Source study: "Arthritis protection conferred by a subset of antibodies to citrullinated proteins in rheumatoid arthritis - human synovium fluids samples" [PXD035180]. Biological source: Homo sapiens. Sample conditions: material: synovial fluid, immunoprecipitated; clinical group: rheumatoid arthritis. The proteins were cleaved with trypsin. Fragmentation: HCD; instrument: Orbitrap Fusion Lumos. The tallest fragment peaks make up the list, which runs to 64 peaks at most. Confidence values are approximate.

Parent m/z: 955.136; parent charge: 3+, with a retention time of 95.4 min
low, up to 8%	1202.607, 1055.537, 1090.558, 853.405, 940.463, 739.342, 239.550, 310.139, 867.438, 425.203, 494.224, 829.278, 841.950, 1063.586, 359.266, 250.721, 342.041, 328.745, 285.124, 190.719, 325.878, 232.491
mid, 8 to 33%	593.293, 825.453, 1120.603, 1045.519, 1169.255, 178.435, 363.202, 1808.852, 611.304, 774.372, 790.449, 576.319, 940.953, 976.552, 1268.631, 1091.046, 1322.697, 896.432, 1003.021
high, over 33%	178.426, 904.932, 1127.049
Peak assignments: y3 +LVK (359.266) | y5 +GC[Carbamidomethyl] (576.319) | y7 +TL (790.449) | y9 +SV (976.552) | y10 +S (1063.586) | y11 +G (1120.603) | y13 +TT (1322.697) | y18 (1808.852) | y18 2+ (904.932) | y21 2+ +PLA (1045.519) | y22 2+ +Y (1127.049) | y25 2+ +PSV (1268.631) | b4 (425.203) | b6 +SV (611.304) | b7 +Y (774.372) | b10 +PLA (1055.537) | b3-H2O (310.139) | b5-H2O (494.224) | b6-H2O (593.293) | b8-H2O (853.405)
Top candidate: [Formyl]-TTPPSVYPLAPGC[Carbamidomethyl]GDTTGSSVTLGC[Carbamidomethyl]LVK
ID confidence: 0.20
Alternative assignments: T[Formyl]TPPSVYPLAPGC[Carbamidomethyl]GDTTGSSVTLGC[Carbamidomethyl]LVK 0.10; TT[Formyl]PPSVYPLAPGC[Carbamidomethyl]GDTTGSSVTLGC[Carbamidomethyl]LVK 0.10